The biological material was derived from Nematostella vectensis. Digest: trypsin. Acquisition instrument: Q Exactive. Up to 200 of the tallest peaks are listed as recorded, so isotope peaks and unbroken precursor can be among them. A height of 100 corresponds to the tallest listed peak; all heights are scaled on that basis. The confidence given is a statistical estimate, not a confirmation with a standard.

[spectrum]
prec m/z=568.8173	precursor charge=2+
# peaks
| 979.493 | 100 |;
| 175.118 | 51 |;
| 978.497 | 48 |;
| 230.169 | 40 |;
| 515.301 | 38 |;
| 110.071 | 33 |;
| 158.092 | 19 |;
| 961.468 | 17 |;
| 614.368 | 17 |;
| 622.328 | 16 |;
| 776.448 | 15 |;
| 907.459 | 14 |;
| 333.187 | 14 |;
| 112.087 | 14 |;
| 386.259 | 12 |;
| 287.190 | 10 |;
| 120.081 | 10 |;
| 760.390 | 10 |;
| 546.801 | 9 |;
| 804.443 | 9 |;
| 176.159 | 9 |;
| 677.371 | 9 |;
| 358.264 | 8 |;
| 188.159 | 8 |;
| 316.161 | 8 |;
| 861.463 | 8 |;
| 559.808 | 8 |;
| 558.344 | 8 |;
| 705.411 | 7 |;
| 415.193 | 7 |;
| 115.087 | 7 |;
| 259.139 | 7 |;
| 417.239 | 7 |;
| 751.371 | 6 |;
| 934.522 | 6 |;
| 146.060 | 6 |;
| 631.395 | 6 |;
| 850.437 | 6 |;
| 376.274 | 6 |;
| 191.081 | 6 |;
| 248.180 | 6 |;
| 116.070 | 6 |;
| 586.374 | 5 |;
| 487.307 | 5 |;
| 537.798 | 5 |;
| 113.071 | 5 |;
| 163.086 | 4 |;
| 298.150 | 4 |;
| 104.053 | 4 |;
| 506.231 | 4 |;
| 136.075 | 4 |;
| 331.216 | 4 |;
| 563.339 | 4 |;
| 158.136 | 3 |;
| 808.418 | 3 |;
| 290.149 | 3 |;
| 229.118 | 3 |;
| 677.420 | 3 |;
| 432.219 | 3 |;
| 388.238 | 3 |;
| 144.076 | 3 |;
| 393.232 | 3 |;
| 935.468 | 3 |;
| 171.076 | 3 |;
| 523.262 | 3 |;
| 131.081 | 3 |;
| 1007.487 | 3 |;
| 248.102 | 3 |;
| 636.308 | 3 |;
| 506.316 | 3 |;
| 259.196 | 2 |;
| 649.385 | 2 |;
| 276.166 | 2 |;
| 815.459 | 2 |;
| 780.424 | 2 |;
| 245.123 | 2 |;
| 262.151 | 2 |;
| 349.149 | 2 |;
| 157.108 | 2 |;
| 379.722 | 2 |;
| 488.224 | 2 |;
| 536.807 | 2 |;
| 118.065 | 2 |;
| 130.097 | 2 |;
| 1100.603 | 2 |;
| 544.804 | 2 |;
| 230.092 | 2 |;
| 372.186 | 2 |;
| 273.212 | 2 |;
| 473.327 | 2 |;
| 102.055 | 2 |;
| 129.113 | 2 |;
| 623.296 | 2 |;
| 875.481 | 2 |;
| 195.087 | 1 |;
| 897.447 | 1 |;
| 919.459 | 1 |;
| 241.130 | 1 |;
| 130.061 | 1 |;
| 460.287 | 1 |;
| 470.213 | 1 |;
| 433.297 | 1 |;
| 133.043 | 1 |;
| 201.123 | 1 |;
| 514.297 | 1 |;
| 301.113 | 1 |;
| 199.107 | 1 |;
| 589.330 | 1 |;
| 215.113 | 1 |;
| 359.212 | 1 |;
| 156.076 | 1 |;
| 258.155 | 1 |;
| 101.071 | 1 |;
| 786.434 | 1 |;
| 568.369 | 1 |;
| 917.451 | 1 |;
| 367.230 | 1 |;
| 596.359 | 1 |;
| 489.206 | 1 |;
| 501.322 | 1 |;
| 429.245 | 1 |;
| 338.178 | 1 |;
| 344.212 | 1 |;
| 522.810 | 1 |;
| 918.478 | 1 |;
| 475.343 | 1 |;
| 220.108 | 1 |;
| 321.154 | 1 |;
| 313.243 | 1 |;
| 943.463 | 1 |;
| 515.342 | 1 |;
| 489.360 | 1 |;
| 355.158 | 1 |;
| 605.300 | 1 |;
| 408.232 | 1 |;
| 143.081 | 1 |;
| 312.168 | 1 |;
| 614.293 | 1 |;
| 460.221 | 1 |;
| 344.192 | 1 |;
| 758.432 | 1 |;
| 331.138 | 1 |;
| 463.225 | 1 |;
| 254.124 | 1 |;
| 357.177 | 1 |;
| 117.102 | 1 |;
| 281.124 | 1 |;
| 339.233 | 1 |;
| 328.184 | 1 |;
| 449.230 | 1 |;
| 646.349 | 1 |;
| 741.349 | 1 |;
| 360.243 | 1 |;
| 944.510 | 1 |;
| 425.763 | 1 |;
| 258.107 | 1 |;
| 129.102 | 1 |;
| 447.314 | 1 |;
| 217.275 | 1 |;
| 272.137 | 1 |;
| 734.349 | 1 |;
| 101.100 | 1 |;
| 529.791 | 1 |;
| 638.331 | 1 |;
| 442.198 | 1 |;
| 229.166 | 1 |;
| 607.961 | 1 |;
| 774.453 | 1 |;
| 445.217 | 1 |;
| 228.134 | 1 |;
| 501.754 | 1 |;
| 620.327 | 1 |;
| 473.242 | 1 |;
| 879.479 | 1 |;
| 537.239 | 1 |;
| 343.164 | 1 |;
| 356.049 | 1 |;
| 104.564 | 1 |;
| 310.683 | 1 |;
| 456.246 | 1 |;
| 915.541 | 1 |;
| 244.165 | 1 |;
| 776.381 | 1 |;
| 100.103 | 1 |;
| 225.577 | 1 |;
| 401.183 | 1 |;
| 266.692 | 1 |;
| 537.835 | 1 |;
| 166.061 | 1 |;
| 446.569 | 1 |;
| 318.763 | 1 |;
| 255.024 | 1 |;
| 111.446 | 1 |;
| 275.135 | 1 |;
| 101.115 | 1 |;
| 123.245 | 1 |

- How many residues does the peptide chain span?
  A total of 8 residues.

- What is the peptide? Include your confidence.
  (tmt)-GVEVW(kyn)GTR (confidence 90%)

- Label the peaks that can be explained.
  175.118 -> y1; 276.166 -> y2; 333.187 -> y3; 523.262 -> y4; 622.328 -> y5; 751.371 -> y6; 850.437 -> y7; 287.190 -> b1; 386.259 -> b2; 515.301 -> b3; 614.368 -> b4; 804.443 -> b5; 861.463 -> b6; 157.108 -> y1-H2O; 158.092 -> y1-NH3; 258.155 -> y2-H2O; 259.139 -> y2-NH3; 316.161 -> y3-NH3; 506.231 -> y4-NH3; 605.300 -> y5-NH3; 734.349 -> y6-NH3; 596.359 -> b4-H2O; 786.434 -> b5-H2O; 944.510 -> b7-H2O; 259.196 -> a1; 358.264 -> a2; 487.307 -> a3; 586.374 -> a4; 776.448 -> a5; 559.808 -> parent-H2O(2+); 328.184 -> VEV internal; 331.138 -> W(kyn)GT-H2O internal; 349.149 -> W(kyn)GT internal; 102.055 -> imm. E; 112.087 -> imm. R-NH3; 129.113 -> imm. R; 230.169 -> tag ion

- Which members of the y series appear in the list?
  y1, y2, y3, y4, y5, y6 and y7.

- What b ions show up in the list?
  b1, b2, b3, b4, b5 and b6.

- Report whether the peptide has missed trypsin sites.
  Zero.